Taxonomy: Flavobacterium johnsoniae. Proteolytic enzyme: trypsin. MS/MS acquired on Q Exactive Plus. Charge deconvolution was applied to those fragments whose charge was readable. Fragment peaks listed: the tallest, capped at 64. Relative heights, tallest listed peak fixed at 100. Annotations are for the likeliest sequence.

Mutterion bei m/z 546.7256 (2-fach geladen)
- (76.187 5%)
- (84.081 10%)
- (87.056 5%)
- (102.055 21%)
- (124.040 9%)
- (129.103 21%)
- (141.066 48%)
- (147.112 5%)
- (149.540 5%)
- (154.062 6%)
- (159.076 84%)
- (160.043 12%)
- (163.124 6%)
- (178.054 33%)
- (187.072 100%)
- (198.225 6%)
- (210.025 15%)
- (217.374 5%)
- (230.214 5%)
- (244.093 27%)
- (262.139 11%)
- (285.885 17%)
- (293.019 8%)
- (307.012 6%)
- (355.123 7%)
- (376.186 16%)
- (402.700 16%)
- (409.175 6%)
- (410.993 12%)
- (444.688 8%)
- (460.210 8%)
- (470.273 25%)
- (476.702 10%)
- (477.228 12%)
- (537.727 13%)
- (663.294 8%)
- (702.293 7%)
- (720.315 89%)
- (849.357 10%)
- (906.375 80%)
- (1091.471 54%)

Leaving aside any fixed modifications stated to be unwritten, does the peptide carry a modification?
Yes, report oxidation on M3 and oxidation on M6.

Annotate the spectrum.
147.11  y1 +K
262.14  y2 +D
376.19  y3 +N
906.38  y7
187.07  b2 +EG
129.10  y1-H2O
444.69  y7-H2O²⁺
102.06  a1
159.08  a2
537.73  precursor-H2O²⁺
84.08  immonium K-NH3
87.06  immonium N

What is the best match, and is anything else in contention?
EGM(ox)VHM(ox)NDK, probability 0.85; alternatively EGMVH(ox)M(ox)NDK, probability 0.05
Too few site-determining ions to place the modification firmly.

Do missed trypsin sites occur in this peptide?
No missed sites.

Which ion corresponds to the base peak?
The peak at m/z 187.072 is b2: the first 2 residues (EG), charge 1+.

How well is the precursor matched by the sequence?
Expected m/z 546.7261; deviation -0.9 ppm.

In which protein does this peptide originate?
DNA-binding response regulator (BKM63_19300, A0A1J7BN57), residues 219 to 227; number of other genes with the same peptide: 1.